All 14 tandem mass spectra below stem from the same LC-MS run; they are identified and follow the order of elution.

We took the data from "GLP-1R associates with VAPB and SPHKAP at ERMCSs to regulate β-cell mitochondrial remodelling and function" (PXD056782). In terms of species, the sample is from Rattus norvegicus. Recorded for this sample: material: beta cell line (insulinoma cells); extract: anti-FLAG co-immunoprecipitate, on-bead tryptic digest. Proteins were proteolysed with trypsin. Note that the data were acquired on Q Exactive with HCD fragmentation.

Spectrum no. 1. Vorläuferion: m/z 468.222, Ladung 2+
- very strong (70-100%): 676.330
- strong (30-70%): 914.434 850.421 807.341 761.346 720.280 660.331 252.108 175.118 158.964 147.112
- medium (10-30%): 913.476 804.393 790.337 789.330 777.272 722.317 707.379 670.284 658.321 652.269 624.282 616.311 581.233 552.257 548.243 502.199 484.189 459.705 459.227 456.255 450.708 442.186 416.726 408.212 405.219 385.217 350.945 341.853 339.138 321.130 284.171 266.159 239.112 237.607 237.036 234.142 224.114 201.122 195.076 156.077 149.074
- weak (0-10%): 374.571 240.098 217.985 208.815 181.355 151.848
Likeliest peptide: MQGLEAHK + a sodium ion in place of a proton (+21.982 Da) (site open)
ID confidence: good
Species: Rattus norvegicus
Measured neutral mass: 934.429 Da
Identified fragments:
| m/z | ion |
|---|---|
| 147.112 | y1 |
| 284.171 | y2 |
| 676.330 | y6 |
| 804.393 | y7 |
| 581.233 | b5 |
| 652.269 | b6 |
| 789.330 | b7 |
| 266.159 | y2-H2O |
| 658.321 | y6-H2O |
| 459.705 | prec-NH3²⁺ |

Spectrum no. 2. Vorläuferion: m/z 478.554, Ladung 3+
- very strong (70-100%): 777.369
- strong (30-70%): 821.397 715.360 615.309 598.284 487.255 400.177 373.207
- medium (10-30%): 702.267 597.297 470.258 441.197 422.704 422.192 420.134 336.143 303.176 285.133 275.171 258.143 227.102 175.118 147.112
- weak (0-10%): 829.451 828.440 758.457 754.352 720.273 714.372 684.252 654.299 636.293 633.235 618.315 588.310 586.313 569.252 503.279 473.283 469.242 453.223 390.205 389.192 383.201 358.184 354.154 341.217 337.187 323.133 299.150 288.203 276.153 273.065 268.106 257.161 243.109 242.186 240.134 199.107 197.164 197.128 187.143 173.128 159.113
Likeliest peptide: FHC[Dioxidation]VGGSVQNPEK
ID confidence: good
Chemical formula: C60H92N18O21S
Explained intensity: 36%
Species: Rattus norvegicus
Measured neutral mass: 1432.640 Da
Order taken from the database: F1-H2, V4-G6
Identified fragments:
| m/z | ion |
|---|---|
| 147.112 | y1 |
| 276.153 | y2 |
| 373.207 | y3 |
| 487.255 | y4 |
| 615.309 | y5 |
| 714.372 | y6 |
| 285.133 | b2 |
| 420.134 | b3 |
| 633.235 | b6 |
| 720.273 | b7 |
| 258.143 | y2-H2O |
| 469.242 | y4-H2O |
| 597.297 | y5-H2O |
| 598.284 | y5-NH3 |
| 299.150 | y5-H2O²⁺ |
| 702.267 | b7-H2O |

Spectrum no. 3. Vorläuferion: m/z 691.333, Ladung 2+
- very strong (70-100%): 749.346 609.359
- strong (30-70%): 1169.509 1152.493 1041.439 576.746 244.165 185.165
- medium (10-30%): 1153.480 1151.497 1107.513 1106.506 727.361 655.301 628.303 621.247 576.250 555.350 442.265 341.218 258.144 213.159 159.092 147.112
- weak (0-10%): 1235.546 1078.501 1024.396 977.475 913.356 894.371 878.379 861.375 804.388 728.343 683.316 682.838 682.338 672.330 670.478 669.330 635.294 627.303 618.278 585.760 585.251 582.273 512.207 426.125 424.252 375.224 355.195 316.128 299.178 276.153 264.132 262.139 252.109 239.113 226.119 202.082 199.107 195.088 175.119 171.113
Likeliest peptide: LVQYEPPQEEK + a sodium ion in place of a proton (+21.982 Da) (site open)
ID confidence: good
Species: Rattus norvegicus
Measured neutral mass: 1380.651 Da
Identified fragments:
| m/z | ion |
|---|---|
| 147.112 | y1 |
| 276.153 | y2 |
| 727.361 | y6 |
| 878.379 | y7 |
| 1041.439 | y8 |
| 1169.509 | y9 |
| 585.251 | y9²⁺ |
| 213.159 | b2 |
| 341.218 | b3 |
| 655.301 | b5 |
| 977.475 | b8 |
| 1106.506 | b9 |
| 1235.546 | b10 |
| 258.144 | y2-H2O |
| 1151.497 | y9-H2O |
| 1152.493 | y9-NH3 |
| 576.250 | y9-H2O²⁺ |
| 576.746 | y9-NH3²⁺ |
| 185.165 | a2 |
| 627.303 | a5 |
| 682.338 | prec-H2O²⁺ |
| 226.119 | int(PQ) |
| 682.838 | prec-H2O²⁺ 13C |

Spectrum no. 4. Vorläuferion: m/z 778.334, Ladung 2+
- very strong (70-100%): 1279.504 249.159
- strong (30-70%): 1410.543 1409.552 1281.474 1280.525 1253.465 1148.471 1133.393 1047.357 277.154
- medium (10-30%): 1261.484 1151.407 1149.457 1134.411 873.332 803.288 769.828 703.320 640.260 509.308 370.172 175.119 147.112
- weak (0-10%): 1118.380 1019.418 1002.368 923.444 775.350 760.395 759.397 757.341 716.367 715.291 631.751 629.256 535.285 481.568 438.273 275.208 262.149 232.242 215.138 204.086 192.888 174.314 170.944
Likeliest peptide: YLMEEDEDAYKK with a sodium ion in place of a proton (+21.982 Da) (unlocalised)
ID confidence: good
Measured neutral mass: 1554.653 Da
Identified fragments:
| m/z | ion |
|---|---|
| 147.112 | y1 |
| 275.208 | y2 |
| 438.273 | y3 |
| 509.308 | y4 |
| 775.350 | y6 |
| 1019.418 | y8 |
| 1148.471 | y9 |
| 1279.504 | y10 |
| 640.260 | y10²⁺ |
| 277.154 | b2 |
| 1047.357 | b8 |
| 1118.380 | b9 |
| 1281.474 | b10 |
| 1409.552 | b11 |
| 757.341 | y6-H2O |
| 1261.484 | y10-H2O |
| 631.751 | y10-NH3²⁺ |
| 249.159 | a2 |
| 1253.465 | a10 |
| 769.828 | prec-NH3²⁺ |
| 1410.543 | b11 13C |

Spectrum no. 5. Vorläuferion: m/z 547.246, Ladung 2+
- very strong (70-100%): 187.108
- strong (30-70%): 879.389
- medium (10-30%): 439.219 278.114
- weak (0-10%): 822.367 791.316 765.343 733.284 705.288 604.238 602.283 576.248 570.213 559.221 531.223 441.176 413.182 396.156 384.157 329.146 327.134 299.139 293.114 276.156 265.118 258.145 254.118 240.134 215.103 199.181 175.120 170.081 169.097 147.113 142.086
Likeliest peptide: DVGGYYYEK
ID confidence: firm
Chemical formula: C51H68N10O17
Explained intensity: 81%
Species: Rattus norvegicus
Measured neutral mass: 1092.477 Da
Peptide ends: one end was not made by the enzyme
Order taken from the database: D1-V2
Identified fragments:
| m/z | ion |
|---|---|
| 147.113 | y1 |
| 276.156 | y2 |
| 439.219 | y3 |
| 602.283 | y4 |
| 765.343 | y5 |
| 822.367 | y6 |
| 879.389 | y7 |
| 215.103 | b2 |
| 329.146 | b4 |
| 258.145 | y2-H2O |
| 187.108 | a2 |
| 265.118 | int(YE-CO) |
| 278.114 | int(GGY) |
| 293.114 | int(YE) |
| 299.139 | int(YY-CO) |
| 327.134 | int(YY) |
| 384.157 | int(GYY) |
| 441.176 | int(GGYY) |

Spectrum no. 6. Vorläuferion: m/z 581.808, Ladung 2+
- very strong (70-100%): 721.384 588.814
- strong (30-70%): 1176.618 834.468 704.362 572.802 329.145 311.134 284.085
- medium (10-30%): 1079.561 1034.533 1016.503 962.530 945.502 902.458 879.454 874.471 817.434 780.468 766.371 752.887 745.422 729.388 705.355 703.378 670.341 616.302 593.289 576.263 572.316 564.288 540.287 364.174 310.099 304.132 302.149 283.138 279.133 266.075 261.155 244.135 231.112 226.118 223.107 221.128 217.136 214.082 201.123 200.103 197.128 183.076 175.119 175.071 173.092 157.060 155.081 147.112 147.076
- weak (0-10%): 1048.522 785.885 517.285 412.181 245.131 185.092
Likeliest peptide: EAQLPVIENK and a sodium ion in place of a proton (+21.982 Da), position not fixed by the fragments
ID confidence: good
Species: Rattus norvegicus
Measured neutral mass: 1161.601 Da
Identified fragments:
| m/z | ion |
|---|---|
| 147.112 | y1 |
| 261.155 | y2 |
| 412.181 | y3 |
| 721.384 | y6 |
| 834.468 | y7 |
| 962.530 | y8 |
| 517.285 | y9²⁺ |
| 329.145 | b3 |
| 902.458 | b8 |
| 1016.503 | b9 |
| 703.378 | y6-H2O |
| 704.362 | y6-NH3 |
| 817.434 | y7-NH3 |
| 945.502 | y8-NH3 |
| 183.076 | b2-H2O |
| 311.134 | b3-H2O |
| 173.092 | a2 |
| 572.802 | prec-H2O²⁺ |

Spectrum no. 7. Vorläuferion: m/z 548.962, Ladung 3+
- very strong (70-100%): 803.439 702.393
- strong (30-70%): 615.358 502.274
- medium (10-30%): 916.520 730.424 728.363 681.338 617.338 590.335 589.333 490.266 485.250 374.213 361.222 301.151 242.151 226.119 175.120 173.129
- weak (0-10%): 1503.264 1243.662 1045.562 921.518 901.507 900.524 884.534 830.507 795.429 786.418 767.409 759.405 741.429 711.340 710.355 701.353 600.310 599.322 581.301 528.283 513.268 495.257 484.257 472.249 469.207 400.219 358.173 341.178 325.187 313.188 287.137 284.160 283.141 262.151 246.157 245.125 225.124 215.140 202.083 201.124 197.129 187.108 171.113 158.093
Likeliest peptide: LQASQAEITSLQQAR via the M+1 peak
ID confidence: firm
Chemical formula: C68H118N22O25
Explained intensity: 62%
Species: Rattus norvegicus
Measured neutral mass: 1643.864 Da (M+1 peak)
Order taken from the database: L1-Q2
Identified fragments:
| m/z | ion |
|---|---|
| 175.120 | y1 |
| 246.157 | y2 |
| 374.213 | y3 |
| 502.274 | y4 |
| 615.358 | y5 |
| 702.393 | y6 |
| 803.439 | y7 |
| 916.520 | y8 |
| 1045.562 | y9 |
| 242.151 | b2 |
| 313.188 | b3 |
| 400.219 | b4 |
| 528.283 | b5 |
| 599.322 | b6 |
| 728.363 | b7 |
| 158.093 | y1-NH3 |
| 485.250 | y4-NH3 |
| 786.418 | y7-NH3 |
| 225.124 | b2-NH3 |
| 581.301 | b6-H2O |
| 710.355 | b7-H2O |
| 711.340 | b7-NH3 |
| 173.129 | int(SL-CO) |
| 197.129 | int(IT-H2O) |
| 201.124 | int(SL) |
| 215.140 | int(IT) |
| 287.137 | int(QAS) |
| 358.173 | int(ASQA) |

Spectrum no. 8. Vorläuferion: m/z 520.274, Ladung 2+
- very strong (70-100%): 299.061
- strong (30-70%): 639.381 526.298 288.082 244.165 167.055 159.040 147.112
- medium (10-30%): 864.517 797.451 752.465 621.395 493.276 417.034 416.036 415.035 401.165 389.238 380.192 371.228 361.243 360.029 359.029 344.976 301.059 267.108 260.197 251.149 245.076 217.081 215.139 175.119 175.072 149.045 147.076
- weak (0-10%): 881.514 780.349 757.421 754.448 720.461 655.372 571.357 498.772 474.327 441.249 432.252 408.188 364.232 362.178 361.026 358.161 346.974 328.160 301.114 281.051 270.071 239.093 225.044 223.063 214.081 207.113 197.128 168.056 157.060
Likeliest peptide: [Carbamyl]-DELIHELK
ID confidence: good
Chemical formula: C45H74N12O16
Explained intensity: 34%
Measured neutral mass: 1038.533 Da
Order taken from the database: none
Identified fragments:
| m/z | ion |
|---|---|
| 147.112 | y1 |
| 260.197 | y2 |
| 389.238 | y3 |
| 526.298 | y4 |
| 639.381 | y5 |
| 752.465 | y6 |
| 881.514 | y7 |
| 159.040 | b1 |
| 288.082 | b2 |
| 401.165 | b3 |
| 780.349 | b6 |
| 371.228 | y3-H2O |
| 432.252 | y7-H2O²⁺ |
| 270.071 | b2-H2O |
| 364.232 | int(LIH) |
| 380.192 | int(IHE) |
| 493.276 | int(ELIH) |

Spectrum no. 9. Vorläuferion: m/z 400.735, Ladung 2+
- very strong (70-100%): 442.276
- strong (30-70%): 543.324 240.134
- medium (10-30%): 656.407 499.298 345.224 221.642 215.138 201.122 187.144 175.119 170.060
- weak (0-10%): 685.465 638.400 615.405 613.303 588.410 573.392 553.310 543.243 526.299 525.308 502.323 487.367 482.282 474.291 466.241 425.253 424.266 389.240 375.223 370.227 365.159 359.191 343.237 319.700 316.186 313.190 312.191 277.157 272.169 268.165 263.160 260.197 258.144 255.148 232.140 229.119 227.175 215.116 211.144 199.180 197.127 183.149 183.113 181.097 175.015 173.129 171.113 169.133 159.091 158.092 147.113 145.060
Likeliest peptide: [Carbamyl]-TLTPLGR
ID confidence: good
Chemical formula: C34H61N11O11
Explained intensity: 73%
Species: Rattus norvegicus
Measured neutral mass: 799.455 Da
Order taken from the database: none
Identified fragments:
| m/z | ion |
|---|---|
| 175.119 | y1 |
| 232.140 | y2 |
| 345.224 | y3 |
| 442.276 | y4 |
| 221.642 | y4²⁺ |
| 543.324 | y5 |
| 272.169 | y5²⁺ |
| 656.407 | y6 |
| 145.060 | b1 |
| 258.144 | b2 |
| 359.191 | b3 |
| 158.092 | y1-NH3 |
| 215.116 | y2-NH3 |
| 424.266 | y4-H2O |
| 425.253 | y4-NH3 |
| 525.308 | y5-H2O |
| 526.299 | y5-NH3 |
| 263.160 | y5-H2O²⁺ |
| 638.400 | y6-H2O |
| 319.700 | y6-H2O²⁺ |
| 240.134 | b2-H2O |
| 171.113 | int(LG) |
| 183.149 | int(PL-CO) |
| 187.144 | int(LT-CO) |
| 197.127 | int(LT-H2O) |
| 211.144 | int(PL) |
| 215.138 | int(LT) |
| 268.165 | int(PLG) |
| 312.191 | int(LTP) |

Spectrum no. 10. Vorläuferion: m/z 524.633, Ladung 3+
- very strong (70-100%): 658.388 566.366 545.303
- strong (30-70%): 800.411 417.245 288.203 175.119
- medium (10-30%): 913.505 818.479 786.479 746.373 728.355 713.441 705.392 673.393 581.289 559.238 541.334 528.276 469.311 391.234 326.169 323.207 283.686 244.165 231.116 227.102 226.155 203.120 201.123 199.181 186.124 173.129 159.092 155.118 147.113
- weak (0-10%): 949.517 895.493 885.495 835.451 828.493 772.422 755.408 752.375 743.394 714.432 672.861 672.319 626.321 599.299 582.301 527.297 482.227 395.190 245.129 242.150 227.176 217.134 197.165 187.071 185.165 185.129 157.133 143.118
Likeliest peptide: KILADSDGLLQELR via the M+1 peak
ID confidence: firm
Chemical formula: C68H119N19O23
Explained intensity: 47%
Measured neutral mass: 1570.877 Da (M+1 peak)
Order taken from the database: K1-D5, S6-D7
Identified fragments:
| m/z | ion |
|---|---|
| 175.119 | y1 |
| 288.203 | y2 |
| 417.245 | y3 |
| 545.303 | y4 |
| 658.388 | y5 |
| 828.493 | y7 |
| 541.334 | b5 |
| 743.394 | b7 |
| 800.411 | b8 |
| 913.505 | b9 |
| 527.297 | y4-H2O |
| 528.276 | y4-NH3 |
| 895.493 | b9-H2O |
| 772.422 | a8 |
| 157.133 | int(LA-CO) |
| 185.129 | int(LA) |
| 187.071 | int(AD) |
| 199.181 | int(IL-CO) |
| 227.176 | int(IL) |
| 242.150 | int(LQ) |

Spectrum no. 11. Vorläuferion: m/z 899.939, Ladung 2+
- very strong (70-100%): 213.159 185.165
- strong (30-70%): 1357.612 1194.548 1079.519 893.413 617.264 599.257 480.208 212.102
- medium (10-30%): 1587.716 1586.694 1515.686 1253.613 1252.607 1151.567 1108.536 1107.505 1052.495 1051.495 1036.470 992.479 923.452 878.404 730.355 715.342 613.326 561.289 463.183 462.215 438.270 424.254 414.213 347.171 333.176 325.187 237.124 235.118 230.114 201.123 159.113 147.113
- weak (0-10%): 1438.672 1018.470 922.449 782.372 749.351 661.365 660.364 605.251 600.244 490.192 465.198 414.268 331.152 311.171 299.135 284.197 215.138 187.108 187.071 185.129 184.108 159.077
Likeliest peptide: VLAGTYDSVYLHPNSY
ID confidence: firm
Chemical formula: C83H119N19O26
Explained intensity: 64%
Species: Rattus norvegicus
Measured neutral mass: 1797.863 Da
Peptide ends: one end was not made by the enzyme
Order taken from the database: V1-L2, G4-T5, P13-Y16
Identified fragments:
| m/z | ion |
|---|---|
| 480.208 | y4 |
| 617.264 | y5 |
| 730.355 | y6 |
| 893.413 | y7 |
| 992.479 | y8 |
| 1079.519 | y9 |
| 1194.548 | y10 |
| 1357.612 | y11 |
| 1515.686 | y13 |
| 1586.694 | y14 |
| 213.159 | b2 |
| 284.197 | b3 |
| 463.183 | y4-NH3 |
| 599.257 | y5-H2O |
| 600.244 | y5-NH3 |
| 424.254 | b5-H2O |
| 1051.495 | b10-H2O |
| 185.165 | a2 |
| 159.077 | int(GT) |
| 159.113 | int(SV-CO) |
| 184.108 | int(PN-CO) |
| 185.129 | int(LA) |
| 187.108 | int(SV) |
| 212.102 | int(PN) |
| 230.114 | int(AGT) |
| 235.118 | int(HP) |
| 299.135 | int(PNS) |
| 414.213 | int(YLH) |
| 465.198 | int(YDSV) |

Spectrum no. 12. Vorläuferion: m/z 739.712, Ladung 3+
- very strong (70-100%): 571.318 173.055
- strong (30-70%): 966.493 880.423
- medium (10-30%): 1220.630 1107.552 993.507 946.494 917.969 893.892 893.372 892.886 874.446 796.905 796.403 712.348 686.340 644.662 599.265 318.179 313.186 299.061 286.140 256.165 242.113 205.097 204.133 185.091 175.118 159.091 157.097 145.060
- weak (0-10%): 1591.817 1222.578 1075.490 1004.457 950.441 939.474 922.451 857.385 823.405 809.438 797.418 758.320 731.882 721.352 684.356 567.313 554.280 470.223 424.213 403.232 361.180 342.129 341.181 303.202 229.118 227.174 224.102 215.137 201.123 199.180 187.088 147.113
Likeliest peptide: [Carbamyl]-ELPSGVEELLNLGHDPLADR
ID confidence: good
Chemical formula: C95H153N27O34
Explained intensity: 65%
Species: Rattus norvegicus
Measured neutral mass: 2216.114 Da
Order taken from the database: G5-V6, E8-L9, P16-L17, A18-D19
Identified fragments:
| m/z | ion |
|---|---|
| 175.118 | y1 |
| 361.180 | y3 |
| 571.318 | y5 |
| 686.340 | y6 |
| 823.405 | y7 |
| 880.423 | y8 |
| 993.507 | y9 |
| 1107.552 | y10 |
| 554.280 | y10²⁺ |
| 1220.630 | y11 |
| 731.882 | y13²⁺ |
| 1591.817 | y14 |
| 796.403 | y14²⁺ |
| 874.446 | y16²⁺ |
| 917.969 | y17²⁺ |
| 966.493 | y18²⁺ |
| 644.662 | y18³⁺ |
| 173.055 | b1 |
| 286.140 | b2 |
| 470.223 | b4 |
| 145.060 | a1 |
| 157.097 | int(GV) |
| 185.091 | int(PS) |
| 199.180 | int(LL-CO) |
| 201.123 | int(VE-CO) |
| 224.102 | int(PSG-H2O) |
| 227.174 | int(LL) |
| 229.118 | int(VE) |
| 242.113 | int(PSG) |
| 341.181 | int(PSGV) |
| 599.265 | int(PSGVEE) |
| 796.905 | y14²⁺ 13C |

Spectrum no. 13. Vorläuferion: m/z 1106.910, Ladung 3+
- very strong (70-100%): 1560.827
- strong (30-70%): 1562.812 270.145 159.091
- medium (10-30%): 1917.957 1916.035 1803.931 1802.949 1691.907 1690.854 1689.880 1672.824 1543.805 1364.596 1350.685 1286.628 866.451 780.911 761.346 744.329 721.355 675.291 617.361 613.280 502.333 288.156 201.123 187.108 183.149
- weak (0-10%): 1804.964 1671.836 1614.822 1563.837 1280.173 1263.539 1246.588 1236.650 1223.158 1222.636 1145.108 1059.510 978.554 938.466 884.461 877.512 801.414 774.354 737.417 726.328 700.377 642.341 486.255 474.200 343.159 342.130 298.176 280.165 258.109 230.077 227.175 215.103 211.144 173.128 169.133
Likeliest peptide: SSLLDNMIGVGDTVLLEPLNEETFIDNLKK via the M+1 peak
ID confidence: good
Chemical formula: C146H241N35O50S
Explained intensity: 55%
Species: Rattus norvegicus
Measured neutral mass: 3317.708 Da (M+1 peak)
Order taken from the database: S1-L3, L4-M7, G9-V14, P18-L19, F24-I25, N27-K30
Identified fragments:
| m/z | ion |
|---|---|
| 502.333 | y4 |
| 617.361 | y5 |
| 877.512 | y7 |
| 978.554 | y8 |
| 1236.650 | y10 |
| 1350.685 | y11 |
| 1560.827 | y13 |
| 780.911 | y13²⁺ |
| 1689.880 | y14 |
| 1802.949 | y15 |
| 1916.035 | y16 |
| 1222.636 | y22²⁺ |
| 288.156 | b3 |
| 761.346 | b7 |
| 1543.805 | y13-NH3 |
| 1671.836 | y14-H2O |
| 1672.824 | y14-NH3 |
| 1563.837 | y28-NH3²⁺ |
| 270.145 | b3-H2O |
| 613.280 | b6-NH3 |
| 744.329 | b7-NH3 |
| 173.128 | int(SL-CO) |
| 183.149 | int(PL-CO) |
| 201.123 | int(SL) |
| 211.144 | int(PL) |
| 227.175 | int(LL) |
| 230.077 | int(DN) |
| 343.159 | int(LDN) |
| 474.200 | int(LDNM) |

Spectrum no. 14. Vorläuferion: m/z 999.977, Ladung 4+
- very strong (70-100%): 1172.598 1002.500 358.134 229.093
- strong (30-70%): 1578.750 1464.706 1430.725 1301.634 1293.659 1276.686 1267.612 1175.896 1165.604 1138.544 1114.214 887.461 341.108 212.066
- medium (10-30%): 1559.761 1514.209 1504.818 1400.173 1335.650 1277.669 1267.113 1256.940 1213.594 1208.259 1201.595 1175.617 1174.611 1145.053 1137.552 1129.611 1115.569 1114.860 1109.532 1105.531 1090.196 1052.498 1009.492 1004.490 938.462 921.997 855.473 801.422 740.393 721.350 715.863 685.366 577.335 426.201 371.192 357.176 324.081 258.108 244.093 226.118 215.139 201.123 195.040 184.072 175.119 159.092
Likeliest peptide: NNEIDAAIENIEHMLASENQTVEHQYFGLSYLFR via the M+1 peak
ID confidence: good
Other contenders: NNEIDAAIEN[Deamidated]IEHMLASENQTVEHQYFGLSYLFR (speculative)
Either deamidation, or the instrument picked a heavier isotope.
Chemical formula: C176H263N47O58S
Explained intensity: 52%
Species: Rattus norvegicus
Measured neutral mass: 3995.879 Da (M+1 peak)
Order taken from the database: N10-I11, S17-V22, Y26-F27, G28-L29, S30-F33
Identified fragments (top candidate):
| m/z | ion |
|---|---|
| 175.119 | y1 |
| 685.366 | y5 |
| 855.473 | y7 |
| 1165.604 | y9 |
| 1293.659 | y10 |
| 1430.725 | y11 |
| 715.863 | y11²⁺ |
| 1559.761 | y12 |
| 1109.532 | y18²⁺ |
| 1145.053 | y19²⁺ |
| 1201.595 | y20²⁺ |
| 1267.113 | y21²⁺ |
| 1335.650 | y22²⁺ |
| 1400.173 | y23²⁺ |
| 1009.492 | y25³⁺ |
| 1052.498 | y26³⁺ |
| 1090.196 | y27³⁺ |
| 1137.552 | y29³⁺ |
| 1175.896 | y30³⁺ |
| 1213.594 | y31³⁺ |
| 229.093 | b2 |
| 358.134 | b3 |
| 212.066 | b2-NH3 |
| 341.108 | b3-NH3 |
| 201.123 | int(TV) |
| 244.093 | int(NE) |
| 258.108 | int(DAA) |
| 357.176 | int(NEI) |
| 371.192 | int(IDAA) |
| 1267.612 | y21²⁺ 13C |